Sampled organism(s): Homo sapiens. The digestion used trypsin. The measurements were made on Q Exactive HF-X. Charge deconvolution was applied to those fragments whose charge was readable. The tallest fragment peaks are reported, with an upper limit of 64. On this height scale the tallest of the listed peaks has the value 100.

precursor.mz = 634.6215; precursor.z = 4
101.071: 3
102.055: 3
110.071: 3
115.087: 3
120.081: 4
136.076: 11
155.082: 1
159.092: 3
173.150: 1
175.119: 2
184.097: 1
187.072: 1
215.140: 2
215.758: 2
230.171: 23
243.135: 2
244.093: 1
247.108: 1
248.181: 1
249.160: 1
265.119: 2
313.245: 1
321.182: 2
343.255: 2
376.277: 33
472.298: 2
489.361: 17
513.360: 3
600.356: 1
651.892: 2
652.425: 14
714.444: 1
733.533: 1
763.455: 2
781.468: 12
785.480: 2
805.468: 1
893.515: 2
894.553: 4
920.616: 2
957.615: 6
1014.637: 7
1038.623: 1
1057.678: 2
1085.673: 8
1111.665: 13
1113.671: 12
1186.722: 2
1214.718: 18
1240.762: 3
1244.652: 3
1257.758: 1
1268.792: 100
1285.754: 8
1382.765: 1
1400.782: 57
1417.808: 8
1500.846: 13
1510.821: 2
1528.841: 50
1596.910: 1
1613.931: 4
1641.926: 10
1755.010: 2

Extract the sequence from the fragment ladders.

For precursor m/z 634.6215 and charge 4+: neutral mass 2534.457 Da.

From the C-terminus, the y series, with water plus one proton (19.018) as its origin:
y1 376.277: +357.259 = K(+229.16)
y2 489.361: +113.084 = L/I
y3 652.425: +163.064 = Y
y4 781.468: +129.043 = E
y5 894.553: +113.085 = L/I
From the end of the y ladder to the whole peptide (MH+): 1640.91 = an unassigned stretch

b ladder, starting at 1.007 for a proton, read from the N-terminus:
b1 343.255: +342.248 = L/I with the terminal +229.16
b2 472.298: +129.043 = E
b3 600.356: +128.058 = Q
b4 957.615: +357.259 = K(+229.16)
b5 1014.637: +57.022 = G
b6 1085.673: +71.036 = A
b7 1214.718: +129.045 = E
b8 1285.754: +71.036 = A
b9 1400.782: +115.028 = D
b10 1528.841: +128.059 = Q
b11 1641.926: +113.085 = L/I
b12 1755.010: +113.084 = L/I

Peptide: [TMT6plex]-LEQK[TMT6plex]GAEADQIIEYLK[TMT6plex] | calculated mass: 2534.456 Da. The masses do not tell L from I, so that choice is not read from the ladders.

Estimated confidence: 99%
Peak labels:
| m/z | ion |
|---|---|
| 376.277 | y1 |
| 489.361 | y2 |
| 652.425 | y3 |
| 781.468 | y4 |
| 894.553 | y5 |
| 343.255 | b1 |
| 472.298 | b2 |
| 600.356 | b3 |
| 957.615 | b4 |
| 1014.637 | b5 |
| 1085.673 | b6 |
| 1214.718 | b7 |
| 1285.754 | b8 |
| 1400.782 | b9 |
| 1528.841 | b10 |
| 1641.926 | b11 |
| 1755.010 | b12 |
| 763.455 | y4-H2O |
| 1382.765 | b9-H2O |
| 1510.821 | b10-H2O |
| 1057.678 | a6 |
| 1186.722 | a7 |
| 1257.758 | a8 |
| 1500.846 | a10 |
| 1613.931 | a11 |
| 187.072 | int. AD |
| 215.140 | int. IE-CO |
| 243.135 | int. IE |
| 244.093 | int. DQ |
| 101.071 | Imm-Q |
| 102.055 | Imm-E |
| 136.076 | Imm-Y |
| 230.171 | intact tag |